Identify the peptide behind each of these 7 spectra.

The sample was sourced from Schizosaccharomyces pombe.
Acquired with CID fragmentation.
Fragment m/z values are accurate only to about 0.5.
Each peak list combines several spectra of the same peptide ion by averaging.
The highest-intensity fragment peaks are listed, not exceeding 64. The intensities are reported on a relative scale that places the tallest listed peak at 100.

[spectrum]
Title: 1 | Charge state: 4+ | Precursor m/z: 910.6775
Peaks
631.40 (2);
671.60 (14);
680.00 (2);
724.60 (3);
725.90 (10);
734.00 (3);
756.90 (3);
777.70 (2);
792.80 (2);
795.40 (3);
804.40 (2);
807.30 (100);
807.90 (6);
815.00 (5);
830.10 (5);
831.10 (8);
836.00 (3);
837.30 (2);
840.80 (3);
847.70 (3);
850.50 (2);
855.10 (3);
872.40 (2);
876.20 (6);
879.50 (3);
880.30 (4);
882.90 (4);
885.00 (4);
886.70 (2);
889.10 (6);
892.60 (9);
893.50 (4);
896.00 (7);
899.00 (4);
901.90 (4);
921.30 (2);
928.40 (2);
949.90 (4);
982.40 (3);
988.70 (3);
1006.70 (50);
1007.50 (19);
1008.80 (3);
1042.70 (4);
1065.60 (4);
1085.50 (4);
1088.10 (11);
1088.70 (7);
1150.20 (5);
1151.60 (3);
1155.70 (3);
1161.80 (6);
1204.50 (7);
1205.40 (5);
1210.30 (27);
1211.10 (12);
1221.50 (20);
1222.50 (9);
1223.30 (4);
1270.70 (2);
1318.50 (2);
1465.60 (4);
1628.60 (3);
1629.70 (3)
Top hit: APVTFYLENDAPM(+15.99)YPQQM(+15.99)LQDPIQADLQHPH
Probability correct: 90%
Alternatives: none found
Modifications: oxidation on M13 and oxidation on M18
Protein match: Transcription factor prr1 (prr1, O14283)
Fragment assignments: y5 at 631.40; y11 at 1270.70; y17^2 at 1006.70; y17^3 at 671.60; y18^2 at 1088.10; y18^3 at 725.90; y20^2 at 1210.30; y20^3 at 807.30; b8 at 921.30; b11 at 1221.50; b12 at 1318.50; b13 at 1465.60; b14 at 1628.60; y8-17 at 928.40; b11-17 at 1204.50; b11-17 M+1 at 1205.40; b11 M+1 at 1222.50; b14 M+1 at 1629.70

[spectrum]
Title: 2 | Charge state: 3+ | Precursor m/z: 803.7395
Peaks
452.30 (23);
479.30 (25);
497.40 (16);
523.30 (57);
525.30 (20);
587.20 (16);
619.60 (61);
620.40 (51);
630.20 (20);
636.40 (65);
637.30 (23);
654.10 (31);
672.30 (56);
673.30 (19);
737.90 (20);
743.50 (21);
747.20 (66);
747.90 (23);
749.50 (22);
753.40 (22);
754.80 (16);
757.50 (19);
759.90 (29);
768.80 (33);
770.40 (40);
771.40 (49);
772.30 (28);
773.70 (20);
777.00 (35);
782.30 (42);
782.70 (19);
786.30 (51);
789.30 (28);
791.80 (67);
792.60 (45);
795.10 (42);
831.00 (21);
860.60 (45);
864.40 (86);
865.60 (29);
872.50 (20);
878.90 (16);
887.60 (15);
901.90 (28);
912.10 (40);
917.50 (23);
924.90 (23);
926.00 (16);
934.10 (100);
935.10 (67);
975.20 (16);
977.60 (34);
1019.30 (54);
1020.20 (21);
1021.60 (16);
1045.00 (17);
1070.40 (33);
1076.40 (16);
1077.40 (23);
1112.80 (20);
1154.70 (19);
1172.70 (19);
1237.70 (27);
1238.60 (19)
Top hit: EGADGIM(+15.99)VKPGTPYLDILAM(+15.99)ASK
Probability correct: 99%
Alternatives: none found
Modifications: oxidation on M7 and oxidation on M20
Protein match: Delta-aminolevulinic acid dehydratase (hem2, P78974)
Fragment assignments: y4 at 452.30; y5 at 523.30; y6 at 636.40; y7 at 749.50; y8 at 864.40; y9 at 977.60; y11 at 1237.70; y11^2 at 619.60; y14^2 at 747.20; y16^2 at 860.60; y17^2 at 934.10; y19^2 at 1019.30; b8 at 789.30; b9 at 917.50; b12 at 1172.70; b12^2 at 587.20; b15^2 at 773.70; b16^2 at 831.00; b17^2 at 887.60; b6-18 at 525.30; b7-18 at 672.30; b8-18 at 771.40; y6 M+1 at 637.30; b7-18 M+1 at 673.30; b8-18 M+1 at 772.30; y8 M+1 at 865.60; y11 M+1 at 1238.60

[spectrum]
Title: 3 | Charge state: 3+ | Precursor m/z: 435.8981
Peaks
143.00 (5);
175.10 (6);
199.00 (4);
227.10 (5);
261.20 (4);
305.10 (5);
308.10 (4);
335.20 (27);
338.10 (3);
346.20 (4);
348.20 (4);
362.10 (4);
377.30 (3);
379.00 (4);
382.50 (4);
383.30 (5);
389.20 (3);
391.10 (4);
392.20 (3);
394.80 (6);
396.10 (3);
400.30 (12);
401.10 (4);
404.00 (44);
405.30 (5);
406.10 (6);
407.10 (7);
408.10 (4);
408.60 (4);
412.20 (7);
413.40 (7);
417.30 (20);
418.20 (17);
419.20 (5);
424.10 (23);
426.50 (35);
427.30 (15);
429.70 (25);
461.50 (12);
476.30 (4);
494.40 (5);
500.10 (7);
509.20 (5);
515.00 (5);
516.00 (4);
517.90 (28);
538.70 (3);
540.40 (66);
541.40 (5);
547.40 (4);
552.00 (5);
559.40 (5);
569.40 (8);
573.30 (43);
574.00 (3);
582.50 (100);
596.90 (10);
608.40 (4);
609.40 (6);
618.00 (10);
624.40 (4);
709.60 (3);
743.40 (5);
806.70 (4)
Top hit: AAELDPTNPHIK
Probability correct: 99%
Alternatives: none found
Modifications: none
Protein match: General transcriptional corepressor ssn6 (ssn6, O60184)
Fragment assignments: y4 at 494.40; y5 at 608.40; y7^2 at 404.00; y8^2 at 461.50; y9^2 at 517.90; y10^2 at 582.50; y11^2 at 618.00; b2 at 143.00; b5 at 500.10; y10-18^2 at 573.30

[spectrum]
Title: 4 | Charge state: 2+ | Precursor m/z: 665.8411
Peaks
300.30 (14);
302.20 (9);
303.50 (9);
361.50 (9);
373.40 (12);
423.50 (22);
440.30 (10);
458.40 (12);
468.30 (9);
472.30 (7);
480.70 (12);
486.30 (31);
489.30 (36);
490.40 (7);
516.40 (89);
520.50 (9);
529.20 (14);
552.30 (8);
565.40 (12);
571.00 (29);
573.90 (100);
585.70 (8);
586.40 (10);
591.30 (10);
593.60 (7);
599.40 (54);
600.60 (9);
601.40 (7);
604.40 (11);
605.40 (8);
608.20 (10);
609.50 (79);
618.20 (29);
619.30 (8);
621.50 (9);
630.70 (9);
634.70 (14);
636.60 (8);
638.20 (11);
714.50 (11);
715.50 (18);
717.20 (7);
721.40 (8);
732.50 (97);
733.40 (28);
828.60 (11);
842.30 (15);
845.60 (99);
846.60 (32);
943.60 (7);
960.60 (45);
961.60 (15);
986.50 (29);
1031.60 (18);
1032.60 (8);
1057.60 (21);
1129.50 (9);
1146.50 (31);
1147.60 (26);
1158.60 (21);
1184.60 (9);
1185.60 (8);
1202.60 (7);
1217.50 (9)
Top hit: IADADINEWRK
Probability correct: 99%
Alternatives: none found
Modifications: none
Protein match: Uncharacterized oxidoreductase C30D10.05c (SPBC30D10.05c, O14351)
Fragment assignments: y2 at 303.50; y3 at 489.30; y4 at 618.20; y5 at 732.50; y6 at 845.60; y6^2 at 423.50; y7 at 960.60; y8 at 1031.60; y8^2 at 516.40; y9 at 1146.50; y9^2 at 573.90; y10 at 1217.50; y10^2 at 609.50; b3 at 300.30; b5 at 486.30; b6 at 599.40; b8 at 842.30; b10 at 1184.60; y3-17 at 472.30; y5-18 at 714.50; y5-17 at 715.50; y6-17 at 828.60; y7-17 at 943.60; b5-18 at 468.30; y3 M+1 at 490.40; b6 M+1 at 600.60; y4 M+1 at 619.30; y5 M+1 at 733.40; y6 M+1 at 846.60; y7 M+1 at 961.60; y8 M+1 at 1032.60; y9 M+1 at 1147.60; b10 M+1 at 1185.60

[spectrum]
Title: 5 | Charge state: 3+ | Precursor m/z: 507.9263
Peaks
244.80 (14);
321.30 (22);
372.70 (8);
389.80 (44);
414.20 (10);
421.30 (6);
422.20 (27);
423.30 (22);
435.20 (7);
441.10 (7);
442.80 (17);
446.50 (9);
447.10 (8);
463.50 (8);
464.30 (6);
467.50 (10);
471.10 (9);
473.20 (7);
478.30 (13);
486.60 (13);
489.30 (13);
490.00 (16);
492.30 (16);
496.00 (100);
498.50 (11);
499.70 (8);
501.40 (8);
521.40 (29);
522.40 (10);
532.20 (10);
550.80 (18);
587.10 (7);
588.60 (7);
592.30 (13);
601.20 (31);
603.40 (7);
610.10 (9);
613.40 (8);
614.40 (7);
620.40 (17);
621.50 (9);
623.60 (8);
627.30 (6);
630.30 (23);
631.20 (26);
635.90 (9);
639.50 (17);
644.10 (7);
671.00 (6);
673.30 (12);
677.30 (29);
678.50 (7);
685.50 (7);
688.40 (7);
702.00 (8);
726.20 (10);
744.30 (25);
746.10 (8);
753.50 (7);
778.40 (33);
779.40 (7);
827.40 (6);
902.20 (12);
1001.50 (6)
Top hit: DETGEVITGVVTSSK
Probability correct: 99%
Alternatives: none found
Modifications: none
Protein match: Squalene epoxidase erg1 (erg1, Q9C1W3)
Fragment assignments: y3 at 321.30; y4 at 422.20; y5 at 521.40; y6 at 620.40; y7 at 677.30; y8 at 778.40; y8^2 at 389.80; y9^2 at 446.50; y10^2 at 496.00; y13^2 at 639.50; b5 at 532.20; b6 at 631.20; b7 at 744.30; b7^2 at 372.70; b9 at 902.20; b10 at 1001.50; b10^2 at 501.40; b11^2 at 550.80; b12^2 at 601.20; b14^2 at 688.40; b8-18 at 827.40; b8-18^2 at 414.20; b9-18^2 at 442.80; b10-18^2 at 492.30; b12-18^2 at 592.30; b13-18^2 at 635.90; y5 M+1 at 522.40; y6 M+1 at 621.50; y8 M+1 at 779.40

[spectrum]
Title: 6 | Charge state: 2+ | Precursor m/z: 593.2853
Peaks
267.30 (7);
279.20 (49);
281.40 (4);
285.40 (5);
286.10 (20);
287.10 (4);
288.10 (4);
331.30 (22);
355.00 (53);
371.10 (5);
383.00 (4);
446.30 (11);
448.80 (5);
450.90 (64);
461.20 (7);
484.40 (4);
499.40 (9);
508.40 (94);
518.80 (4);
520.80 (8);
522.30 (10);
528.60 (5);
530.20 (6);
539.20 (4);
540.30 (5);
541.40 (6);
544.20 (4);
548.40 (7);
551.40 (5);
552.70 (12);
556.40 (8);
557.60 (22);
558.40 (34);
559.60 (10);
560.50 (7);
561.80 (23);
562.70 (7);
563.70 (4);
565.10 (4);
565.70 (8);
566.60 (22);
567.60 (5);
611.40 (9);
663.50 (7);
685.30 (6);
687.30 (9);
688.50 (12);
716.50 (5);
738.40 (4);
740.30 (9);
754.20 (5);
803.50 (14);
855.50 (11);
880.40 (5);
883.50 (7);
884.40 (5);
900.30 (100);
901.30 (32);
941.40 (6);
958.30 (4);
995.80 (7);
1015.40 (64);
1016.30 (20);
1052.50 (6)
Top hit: GIDPDIEDPSK
Probability correct: 99%
Alternatives: none found
Modifications: none
Protein match: Ergothioneine biosynthesis protein 1 (egt1, O94632)
Fragment assignments: y3 at 331.30; y4 at 446.30; y6 at 688.50; y7 at 803.50; y8 at 900.30; y8^2 at 450.90; y9 at 1015.40; y9^2 at 508.40; b3 at 286.10; b6 at 611.40; b7 at 740.30; b8 at 855.50; y8-17 at 883.50; y9-18^2 at 499.40; y8 M+1 at 901.30; y9 M+1 at 1016.30

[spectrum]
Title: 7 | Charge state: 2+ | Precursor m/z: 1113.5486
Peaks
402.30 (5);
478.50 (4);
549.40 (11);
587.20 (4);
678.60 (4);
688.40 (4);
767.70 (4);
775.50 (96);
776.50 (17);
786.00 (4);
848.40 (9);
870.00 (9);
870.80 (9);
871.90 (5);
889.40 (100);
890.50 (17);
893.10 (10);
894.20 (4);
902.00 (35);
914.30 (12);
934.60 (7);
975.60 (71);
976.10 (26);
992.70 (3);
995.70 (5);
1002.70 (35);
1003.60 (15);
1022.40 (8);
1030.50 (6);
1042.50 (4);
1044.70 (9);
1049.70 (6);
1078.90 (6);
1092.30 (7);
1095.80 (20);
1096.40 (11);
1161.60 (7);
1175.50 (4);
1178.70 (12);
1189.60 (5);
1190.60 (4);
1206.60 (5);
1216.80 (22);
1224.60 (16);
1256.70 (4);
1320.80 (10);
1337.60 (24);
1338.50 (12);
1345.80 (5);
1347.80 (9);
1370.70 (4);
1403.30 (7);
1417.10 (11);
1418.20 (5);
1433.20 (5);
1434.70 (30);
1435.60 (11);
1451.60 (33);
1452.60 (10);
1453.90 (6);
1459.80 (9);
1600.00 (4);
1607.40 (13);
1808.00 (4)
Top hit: FEFPVM(+15.99)NETILNPEFNLR
Probability correct: 99%
Alternatives: none found
Modifications: oxidation on M6
Protein match: mRNA-capping enzyme subunit beta (pct1, Q9P6Q6)
Fragment assignments: y3 at 402.30; y4 at 549.40; y5 at 678.60; y6 at 775.50; y7 at 889.40; y8 at 1002.70; y10 at 1216.80; y11 at 1345.80; y12 at 1459.80; y15^2 at 902.00; y16^2 at 975.60; b10 at 1224.60; b11 at 1337.60; b12 at 1451.60; y15-18^2 at 893.10; b10-18 at 1206.60; b11-17 at 1320.80; b12-17 at 1434.70; b15-17 at 1808.00; y6 M+1 at 776.50; y7 M+1 at 890.50; y8 M+1 at 1003.60; b11 M+1 at 1338.50; b12-17 M+1 at 1435.60; b12 M+1 at 1452.60